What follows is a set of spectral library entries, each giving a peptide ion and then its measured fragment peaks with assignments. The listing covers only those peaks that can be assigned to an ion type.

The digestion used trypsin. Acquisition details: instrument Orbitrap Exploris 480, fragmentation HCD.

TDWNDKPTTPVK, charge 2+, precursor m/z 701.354
129.1018 100 y1-H2O
130.0860 22 y1-NH3
147.1124 56 y1
159.0912 84 Imm-W
169.1336 11 int PV-CO
171.1131 8 int PT-CO
189.0865 9 a2
197.1278 9 int PV
199.1073 7 int PT
217.0809 19 b2
244.1295 7 int DK
246.1814 7 y2
301.1270 7 int WN
343.2333 41 y3
403.1544 7 b3
416.1541 8 int DWN
570.2540 9 b10-NH3++
584.8033 8 y10-NH3++
593.3177 24 y10++
632.2278 8 b5
642.3829 39 y6
692.3495 10 precursor-H2O++
770.4740 16 y7
885.5022 19 y8
982.5169 8 y9-NH3
999.5494 24 y9
1041.4744 7 b9-H2O
1059.4761 10 b9
1185.6169 8 y10
Confidence: 99%

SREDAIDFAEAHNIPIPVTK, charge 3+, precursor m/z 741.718
110.0705 96 Imm-H
120.0799 76 Imm-F
129.1014 100 y1-H2O
130.0852 33 y1-NH3
147.1119 65 y1
248.1590 52 y2
444.2801 57 y4
654.4222 21 y6
671.8041 21 b12++
672.3054 22 b12++ M+1
728.8226 75 b13++
785.3622 64 b14++
787.3526 39 b7
890.4285 44 b16++
934.4244 20 b8
1134.5024 29 b10
1205.5375 45 b11
Confidence: 99%